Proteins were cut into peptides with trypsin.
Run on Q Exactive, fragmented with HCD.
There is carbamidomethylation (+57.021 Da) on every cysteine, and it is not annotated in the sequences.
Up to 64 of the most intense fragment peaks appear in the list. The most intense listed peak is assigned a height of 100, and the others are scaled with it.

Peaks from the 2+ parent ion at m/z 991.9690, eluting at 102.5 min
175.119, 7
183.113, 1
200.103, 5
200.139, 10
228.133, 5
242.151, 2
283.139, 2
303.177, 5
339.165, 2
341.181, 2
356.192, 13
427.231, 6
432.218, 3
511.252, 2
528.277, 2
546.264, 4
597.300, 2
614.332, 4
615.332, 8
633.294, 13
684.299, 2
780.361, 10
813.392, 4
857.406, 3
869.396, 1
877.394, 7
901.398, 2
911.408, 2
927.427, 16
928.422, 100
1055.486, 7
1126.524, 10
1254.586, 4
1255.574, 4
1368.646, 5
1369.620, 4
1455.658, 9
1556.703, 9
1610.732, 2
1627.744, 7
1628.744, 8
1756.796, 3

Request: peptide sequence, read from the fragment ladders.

The neutral mass of the precursor (m/z 991.9690, 2+) is 1981.923 Da.

Here is the y series, read from the C-terminus and starting from water plus a proton (19.018):
y1 175.119: +156.101 = R
y2 303.177: +128.058 = Q
y3 432.218: +129.041 = E
y4 546.264: +114.046 = N
y5 633.294: +87.030 = S
y6 780.361: +147.067 = F
y7 927.427: +147.066 = F
y8 1055.486: +128.059 = Q
y9 1126.524: +71.038 = A
y10 1254.586: +128.062 = Q
y12 1455.658: +201.072 = perhaps N + S (order unknown)
y13 1556.703: +101.045 = T
y14 1627.744: +71.041 = A
Going from the last y ion to the whole peptide (MH+): 355.19 = residues left unassigned

Reading from the N-terminal end, the b series starts at a proton (1.007):
b2 228.133: +227.126 = perhaps A + R, or L/I + N, or Q + V (order unknown)
b3 356.192: +128.059 = Q
b4 427.231: +71.039 = A
b5 528.277: +101.046 = T
b ion 857.406: +329.129 = residues left unassigned

Sequence with mass gaps: (227.126 Da)QAT(201.072 Da)QAQFFSNEQR.

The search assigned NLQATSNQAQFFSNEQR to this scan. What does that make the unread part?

The gap of 227.126 is NL, calculated 227.127.
The gap of 201.072 is SN, calculated 201.075.
Whole peptide: calculated 1981.924 Da, measured 1981.923.

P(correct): 99%
Fragment matches: y1 (175.119) | internal-QA (200.103) | a2 (200.139) | b2 (228.133) | internal-LQ (242.151) | y2 (303.177) | b3-NH3 (339.165) | b3 (356.192) | b4 (427.231) | y3 (432.218) | b5-NH3 (511.252) | b5 (528.277) | y4 (546.264) | b6-H2O (597.300) | y5 (633.294) | y6 (780.361) | b8 (857.406) | y15-H2O²⁺ (869.396) | y7 (927.427) | y8 (1055.486) | y9 (1126.524) | y10 (1254.586) | y12 (1455.658) | y13 (1556.703) | y14-NH3 (1610.732) | y14 (1627.744) | y14 M+1 (1628.744)